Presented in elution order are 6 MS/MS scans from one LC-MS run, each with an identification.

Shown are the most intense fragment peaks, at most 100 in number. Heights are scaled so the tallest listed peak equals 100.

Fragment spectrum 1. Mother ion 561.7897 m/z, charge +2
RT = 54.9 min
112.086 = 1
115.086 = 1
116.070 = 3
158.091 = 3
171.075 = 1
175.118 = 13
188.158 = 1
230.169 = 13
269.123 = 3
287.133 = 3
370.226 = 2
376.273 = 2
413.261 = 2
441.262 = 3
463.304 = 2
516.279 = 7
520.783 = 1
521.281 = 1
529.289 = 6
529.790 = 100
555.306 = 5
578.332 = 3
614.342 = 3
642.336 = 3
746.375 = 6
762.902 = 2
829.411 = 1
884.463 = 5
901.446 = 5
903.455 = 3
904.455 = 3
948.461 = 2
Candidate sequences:
1. [+229.1629]-M[+15.9949]GANSLER, probability 0.90
Annotated peaks:
* 175.118 = y1
* 746.375 = y7
* 948.461 = b7
* 158.091 = y1-NH3
* 287.133 = y2-NH3
* 370.226 = b2-CH4SO
* 555.306 = b4-CH4SO
* 884.463 = b7-CH4SO
* 529.790 = precursor-CH4SO(2+)
* 112.086 = Imm-R-NH3
* 230.169 = whole tag

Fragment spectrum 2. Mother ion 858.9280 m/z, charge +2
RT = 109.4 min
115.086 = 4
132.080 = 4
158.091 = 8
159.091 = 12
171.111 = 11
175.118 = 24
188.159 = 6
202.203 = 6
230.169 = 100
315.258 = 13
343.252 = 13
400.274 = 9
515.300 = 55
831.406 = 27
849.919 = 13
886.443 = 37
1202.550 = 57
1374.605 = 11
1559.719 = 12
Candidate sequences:
1. [+229.1629]-IGDGGQEPTTGNWR, probability 0.90
Annotated peaks:
* 175.118 = y1
* 831.406 = y7
* 1202.550 = y11
* 1374.605 = y13
* 343.252 = b1
* 400.274 = b2
* 515.300 = b3
* 886.443 = b7
* 158.091 = y1-NH3
* 315.258 = a1
* 849.919 = precursor-H2O(2+)
* 159.091 = Imm-W
* 230.169 = whole tag

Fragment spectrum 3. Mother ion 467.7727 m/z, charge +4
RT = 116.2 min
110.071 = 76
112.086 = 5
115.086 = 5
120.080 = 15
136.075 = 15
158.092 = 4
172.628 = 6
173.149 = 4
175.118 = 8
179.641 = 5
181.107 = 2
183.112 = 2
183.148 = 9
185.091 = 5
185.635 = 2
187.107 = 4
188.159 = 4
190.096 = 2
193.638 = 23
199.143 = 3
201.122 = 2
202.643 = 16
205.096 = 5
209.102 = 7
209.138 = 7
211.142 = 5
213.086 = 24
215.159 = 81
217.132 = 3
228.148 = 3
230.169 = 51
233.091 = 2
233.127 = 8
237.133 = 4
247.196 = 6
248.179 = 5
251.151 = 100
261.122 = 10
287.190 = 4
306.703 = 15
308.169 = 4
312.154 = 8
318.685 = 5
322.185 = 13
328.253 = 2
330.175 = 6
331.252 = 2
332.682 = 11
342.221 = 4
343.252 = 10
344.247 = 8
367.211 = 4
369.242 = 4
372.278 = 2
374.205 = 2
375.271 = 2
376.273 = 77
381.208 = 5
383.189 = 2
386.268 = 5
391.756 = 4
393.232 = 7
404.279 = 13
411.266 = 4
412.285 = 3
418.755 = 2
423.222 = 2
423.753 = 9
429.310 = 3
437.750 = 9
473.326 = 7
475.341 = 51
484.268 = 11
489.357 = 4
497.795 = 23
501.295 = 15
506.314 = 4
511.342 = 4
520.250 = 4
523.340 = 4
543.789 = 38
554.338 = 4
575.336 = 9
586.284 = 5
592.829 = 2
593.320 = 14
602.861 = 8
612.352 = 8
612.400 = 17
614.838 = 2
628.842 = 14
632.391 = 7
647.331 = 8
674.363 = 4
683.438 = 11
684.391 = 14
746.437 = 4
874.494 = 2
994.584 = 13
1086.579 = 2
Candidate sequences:
1. [+229.1629]-RDYPLPDVAHVK[+229.1629], probability 0.99
Annotated peaks:
* 376.273 = y1
* 475.341 = y2
* 612.400 = y3
* 306.703 = y3(2+)
* 683.438 = y4
* 342.221 = y4(2+)
* 391.756 = y5(2+)
* 994.584 = y7
* 497.795 = y7(2+)
* 554.338 = y8(2+)
* 602.861 = y9(2+)
* 684.391 = y10(2+)
* 386.268 = b1
* 193.638 = b1(2+)
* 501.295 = b2
* 251.151 = b2(2+)
* 332.682 = b3(2+)
* 381.208 = b4(2+)
* 874.494 = b5
* 437.750 = b5(2+)
* 1086.579 = b7
* 543.789 = b7(2+)
* 593.320 = b8(2+)
* 628.842 = b9(2+)
* 484.268 = b2-NH3
* 647.331 = b3-NH3
* 181.107 = AH-CO internal
* 183.148 = PL-CO internal
* 185.091 = PD-CO internal
* 209.102 = AH internal
* 209.138 = HV-CO internal
* 211.142 = PL internal
* 213.086 = PD internal
* 233.127 = YP-CO internal
* 237.133 = HV internal
* 261.122 = YP internal
* 308.169 = VAH internal
* 312.154 = PDV internal
* 374.205 = YPL internal
* 383.189 = PDVA internal
* 423.222 = PLPD internal
* 520.250 = PDVAH internal
* 110.071 = Imm-H
* 112.086 = Imm-R-NH3
* 136.075 = Imm-Y
* 230.169 = whole tag

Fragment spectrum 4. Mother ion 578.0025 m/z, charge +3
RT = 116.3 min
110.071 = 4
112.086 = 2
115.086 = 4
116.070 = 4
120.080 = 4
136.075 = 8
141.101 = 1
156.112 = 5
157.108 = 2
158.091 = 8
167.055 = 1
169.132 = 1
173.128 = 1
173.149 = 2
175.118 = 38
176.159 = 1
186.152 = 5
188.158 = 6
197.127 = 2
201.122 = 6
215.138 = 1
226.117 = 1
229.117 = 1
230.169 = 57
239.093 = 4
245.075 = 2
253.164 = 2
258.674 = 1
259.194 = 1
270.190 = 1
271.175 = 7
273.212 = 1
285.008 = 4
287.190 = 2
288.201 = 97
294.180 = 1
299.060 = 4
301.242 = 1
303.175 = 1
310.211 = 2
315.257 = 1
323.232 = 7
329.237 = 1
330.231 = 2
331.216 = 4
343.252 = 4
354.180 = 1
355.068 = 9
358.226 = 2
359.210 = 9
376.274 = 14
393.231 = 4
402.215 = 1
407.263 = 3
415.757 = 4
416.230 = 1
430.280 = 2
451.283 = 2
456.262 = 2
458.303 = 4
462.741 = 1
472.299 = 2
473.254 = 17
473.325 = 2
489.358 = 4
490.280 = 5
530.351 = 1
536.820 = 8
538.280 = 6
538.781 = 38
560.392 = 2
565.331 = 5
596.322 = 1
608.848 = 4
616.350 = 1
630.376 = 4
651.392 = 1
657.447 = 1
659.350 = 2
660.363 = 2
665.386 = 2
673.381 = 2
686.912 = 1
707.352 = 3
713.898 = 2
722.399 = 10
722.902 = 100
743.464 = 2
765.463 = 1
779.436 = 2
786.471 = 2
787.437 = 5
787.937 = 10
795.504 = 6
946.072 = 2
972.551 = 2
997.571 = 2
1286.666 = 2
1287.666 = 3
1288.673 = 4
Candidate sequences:
1. [+229.1629]-GADK[+229.1629]IEGSIDIR, probability 0.99
Annotated peaks:
* 175.118 = y1
* 288.201 = y2
* 660.363 = y6
* 630.376 = y9(2+)
* 287.190 = b1
* 358.226 = b2
* 473.254 = b3
* 415.757 = b4(2+)
* 472.299 = b5(2+)
* 536.820 = b6(2+)
* 565.331 = b7(2+)
* 608.848 = b8(2+)
* 665.386 = b9(2+)
* 722.902 = b10(2+)
* 779.436 = b11(2+)
* 157.108 = y1-H2O
* 158.091 = y1-NH3
* 270.190 = y2-H2O
* 271.175 = y2-NH3
* 713.898 = b10-H2O(2+)
* 259.194 = a1
* 330.231 = a2
* 173.128 = SI-CO internal
* 201.122 = SI internal
* 229.117 = ID internal
* 112.086 = Imm-R-NH3
* 230.169 = whole tag

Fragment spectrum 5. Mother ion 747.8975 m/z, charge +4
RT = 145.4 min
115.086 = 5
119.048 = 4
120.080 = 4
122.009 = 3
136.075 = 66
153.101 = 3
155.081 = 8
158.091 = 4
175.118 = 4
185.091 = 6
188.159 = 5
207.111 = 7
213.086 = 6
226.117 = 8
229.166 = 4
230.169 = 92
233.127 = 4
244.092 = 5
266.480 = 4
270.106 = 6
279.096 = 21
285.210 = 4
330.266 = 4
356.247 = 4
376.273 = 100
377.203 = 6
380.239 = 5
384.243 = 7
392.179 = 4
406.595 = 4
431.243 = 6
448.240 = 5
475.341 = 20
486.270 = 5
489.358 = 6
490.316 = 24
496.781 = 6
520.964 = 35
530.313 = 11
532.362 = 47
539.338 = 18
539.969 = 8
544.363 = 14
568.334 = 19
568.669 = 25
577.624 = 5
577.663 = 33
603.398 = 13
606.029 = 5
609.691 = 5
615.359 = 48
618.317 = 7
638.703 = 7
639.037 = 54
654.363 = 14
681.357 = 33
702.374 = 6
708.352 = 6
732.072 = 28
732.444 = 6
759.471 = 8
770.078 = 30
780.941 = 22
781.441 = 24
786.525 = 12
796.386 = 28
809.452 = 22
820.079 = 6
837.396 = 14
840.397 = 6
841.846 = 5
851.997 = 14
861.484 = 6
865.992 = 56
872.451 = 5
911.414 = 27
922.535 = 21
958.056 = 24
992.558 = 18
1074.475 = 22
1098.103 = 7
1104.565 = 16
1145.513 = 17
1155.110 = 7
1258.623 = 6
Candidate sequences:
1. [+229.1629]-GK[+229.1629]DK[+229.1629]EAEDGIIAYDDC[+45.9877]GVK[+229.1629], probability 0.99
Annotated peaks:
* 376.273 = y1
* 475.341 = y2
* 532.362 = y3
* 681.357 = y4
* 796.386 = y5
* 911.414 = y6
* 1074.475 = y7
* 1145.513 = y8
* 759.471 = b3
* 380.239 = b3(2+)
* 780.941 = b8(2+)
* 520.964 = b8(3+)
* 809.452 = b9(2+)
* 539.969 = b9(3+)
* 865.992 = b10(2+)
* 577.663 = b10(3+)
* 922.535 = b11(2+)
* 615.359 = b11(3+)
* 958.056 = b12(2+)
* 639.037 = b12(3+)
* 770.078 = b15(3+)
* 279.096 = YD internal
* 136.075 = Imm-Y
* 230.169 = whole tag
* 781.441 = b8(2+)+i

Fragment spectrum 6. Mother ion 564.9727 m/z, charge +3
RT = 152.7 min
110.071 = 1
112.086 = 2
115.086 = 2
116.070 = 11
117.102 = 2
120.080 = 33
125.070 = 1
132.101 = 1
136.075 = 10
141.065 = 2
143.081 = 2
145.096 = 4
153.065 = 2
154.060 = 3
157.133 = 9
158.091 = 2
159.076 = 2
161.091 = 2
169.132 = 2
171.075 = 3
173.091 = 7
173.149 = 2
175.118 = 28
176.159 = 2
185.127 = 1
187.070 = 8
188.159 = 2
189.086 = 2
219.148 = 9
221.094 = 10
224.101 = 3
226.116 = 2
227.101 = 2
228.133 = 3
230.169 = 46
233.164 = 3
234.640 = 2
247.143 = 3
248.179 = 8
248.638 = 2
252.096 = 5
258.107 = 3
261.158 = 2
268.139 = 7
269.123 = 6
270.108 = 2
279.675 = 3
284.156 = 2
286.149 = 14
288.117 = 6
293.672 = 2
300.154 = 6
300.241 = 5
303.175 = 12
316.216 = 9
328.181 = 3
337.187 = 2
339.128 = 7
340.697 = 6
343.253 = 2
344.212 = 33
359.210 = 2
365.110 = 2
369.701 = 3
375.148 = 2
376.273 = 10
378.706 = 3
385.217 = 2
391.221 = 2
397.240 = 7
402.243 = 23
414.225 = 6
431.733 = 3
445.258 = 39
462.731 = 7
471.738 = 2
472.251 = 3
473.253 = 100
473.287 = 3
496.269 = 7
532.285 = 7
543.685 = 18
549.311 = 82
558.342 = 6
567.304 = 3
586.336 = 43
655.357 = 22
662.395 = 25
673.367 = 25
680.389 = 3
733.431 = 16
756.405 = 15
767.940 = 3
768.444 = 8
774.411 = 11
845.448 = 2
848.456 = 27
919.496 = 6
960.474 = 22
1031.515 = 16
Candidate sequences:
1. [+229.1629]-NEISTADAIFVQR, probability 0.99
Annotated peaks:
* 175.118 = y1
* 303.175 = y2
* 402.243 = y3
* 549.311 = y4
* 662.395 = y5
* 733.431 = y6
* 848.456 = y7
* 919.496 = y8
* 344.212 = b1
* 473.253 = b2
* 586.336 = b3
* 673.367 = b4
* 774.411 = b5
* 845.448 = b6
* 960.474 = b7
* 1031.515 = b8
* 158.091 = y1-NH3
* 286.149 = y2-NH3
* 385.217 = y3-NH3
* 532.285 = y4-NH3
* 655.357 = b4-H2O
* 756.405 = b5-H2O
* 316.216 = a1
* 445.258 = a2
* 558.342 = a3
* 145.096 = TA-CO internal
* 157.133 = AI-CO internal
* 159.076 = AD-CO internal
* 161.091 = ST-CO internal
* 171.075 = ST-H2O internal
* 173.091 = TA internal
* 185.127 = AI internal
* 187.070 = AD internal
* 189.086 = ST internal
* 219.148 = FV-CO internal
* 228.133 = VQ internal
* 233.164 = IF-CO internal
* 247.143 = FV internal
* 258.107 = ADA internal
* 261.158 = IF internal
* 270.108 = TAD-H2O internal
* 288.117 = TAD internal
* 300.154 = DAI internal
* 375.148 = STAD internal
* 112.086 = Imm-R-NH3
* 120.080 = Imm-F
* 230.169 = whole tag

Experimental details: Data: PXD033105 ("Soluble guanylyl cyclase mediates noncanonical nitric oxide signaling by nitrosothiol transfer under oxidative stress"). Species in the dataset: Mus musculus and Rattus norvegicus. Enzyme: trypsin. Acquired on Q Exactive HF.